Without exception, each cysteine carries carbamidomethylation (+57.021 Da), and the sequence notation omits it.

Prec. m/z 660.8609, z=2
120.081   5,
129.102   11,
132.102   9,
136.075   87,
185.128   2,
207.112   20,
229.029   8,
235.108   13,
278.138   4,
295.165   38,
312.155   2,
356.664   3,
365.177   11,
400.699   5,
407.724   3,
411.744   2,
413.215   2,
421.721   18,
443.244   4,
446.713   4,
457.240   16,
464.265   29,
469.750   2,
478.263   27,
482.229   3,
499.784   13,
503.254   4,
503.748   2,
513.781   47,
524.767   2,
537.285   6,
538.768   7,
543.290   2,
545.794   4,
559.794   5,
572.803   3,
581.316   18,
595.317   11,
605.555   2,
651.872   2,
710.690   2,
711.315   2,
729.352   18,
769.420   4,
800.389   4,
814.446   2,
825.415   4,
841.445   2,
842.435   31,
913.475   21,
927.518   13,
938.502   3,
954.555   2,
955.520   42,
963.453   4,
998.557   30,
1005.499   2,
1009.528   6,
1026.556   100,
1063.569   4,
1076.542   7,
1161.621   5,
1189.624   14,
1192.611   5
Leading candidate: KEERADLIAYL
Chance of being right: 99%
Mods: none
Theoretical neutral mass: 1319.7085 Da
Error: -1.0 ppm
Backbone bonds with an ion: 8 of 10
Protein match: Cytochrome c (CYCS, P99999)
Location: 89-99
Taxon: Homo sapiens
Observed mass: 1319.707 Da
Residues the ladder does not order: E3-R4, A5-D6
Annotation: 132.10 (y1); 136.08 (imm. Y); 185.13 (int. IA); 207.11 (int. AY-CO); 235.11 (int. AY); 295.17 (y2); 356.66 (b6-NH3^2); 365.18 (b6^2); 421.72 (b7^2); 469.75 (b8-NH3^2); 478.26 (b8^2); 513.78 (b9^2); 543.29 (b4); 595.32 (b10^2); 729.35 (b6); 825.42 (b7-NH3); 842.44 (b7); 927.52 (a8); 955.52 (b8); 998.56 (a9); 1009.53 (b9-NH3); 1026.56 (b9); 1063.57 (y9); 1161.62 (a10); 1189.62 (b10); 1192.61 (y10)

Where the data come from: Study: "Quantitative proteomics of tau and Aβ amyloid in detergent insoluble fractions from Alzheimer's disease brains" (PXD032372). Sample source (organism): Homo sapiens. Conditions of this sample: material: frontal cortex; clinical group: Alzheimer's disease. The sample was digested using Lys-N. Setup: Orbitrap Eclipse, HCD.